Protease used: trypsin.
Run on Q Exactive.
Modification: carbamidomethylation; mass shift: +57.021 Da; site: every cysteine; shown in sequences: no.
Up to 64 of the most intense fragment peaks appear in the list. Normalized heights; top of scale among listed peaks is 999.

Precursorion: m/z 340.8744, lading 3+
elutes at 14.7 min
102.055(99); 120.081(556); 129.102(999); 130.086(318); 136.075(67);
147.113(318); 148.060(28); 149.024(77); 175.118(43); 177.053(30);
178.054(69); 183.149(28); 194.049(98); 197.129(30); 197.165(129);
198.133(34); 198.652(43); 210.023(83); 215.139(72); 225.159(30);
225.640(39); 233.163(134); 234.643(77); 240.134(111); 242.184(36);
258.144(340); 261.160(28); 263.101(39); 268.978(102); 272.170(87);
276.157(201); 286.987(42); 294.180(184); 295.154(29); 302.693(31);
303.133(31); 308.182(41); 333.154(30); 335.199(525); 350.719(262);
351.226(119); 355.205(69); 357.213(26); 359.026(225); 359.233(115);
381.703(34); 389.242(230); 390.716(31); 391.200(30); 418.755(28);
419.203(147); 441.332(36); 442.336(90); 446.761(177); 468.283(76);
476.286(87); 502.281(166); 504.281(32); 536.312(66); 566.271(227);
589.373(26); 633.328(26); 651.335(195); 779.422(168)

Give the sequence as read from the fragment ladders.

The precursor is at m/z 340.8744, its charge is 3+, and its neutral mass is 1019.601 Da.

y series (read from the C-terminus; start 19.018, water plus a proton):
y1 147.113: +128.095 = K
y2 276.157: +129.044 = E
y3 389.242: +113.085 = L/I
y4 536.312: +147.070 = F
y5 651.335: +115.023 = D
y6 779.422: +128.087 = K
The whole peptide (MH+) lies 241.19 above the last y ion, matching perhaps K + L/I (order unknown)

The steps fix {241.19}KDFLEK, where a mass stands for residues that they leave open. L is written for L/I.

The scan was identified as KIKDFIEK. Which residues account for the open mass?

241.19: KI, 241.179 by calculation
Calculated mass 1019.602 Da; observed 1019.601 Da.

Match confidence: 0.99
Peaks accounted for: {"147.113": "y1", "276.157": "y2", "389.242": "y3", "536.312": "y4", "651.335": "y5", "779.422": "y6", "446.761": "y7^2", "242.184": "b2", "129.102": "y1-18", "130.086": "y1-17", "258.144": "y2-18", "633.328": "y5-18", "381.703": "y6-17^2", "225.159": "b2-17", "468.283": "b4-17", "234.643": "b4-17^2", "308.182": "b5-17^2", "335.199": "prec-17^3", "233.163": "internal FI-28", "261.160": "internal FI", "263.101": "internal DF", "357.213": "internal IKD", "391.200": "internal KDF", "504.281": "internal IKDF", "102.055": "E immonium", "120.081": "F immonium"}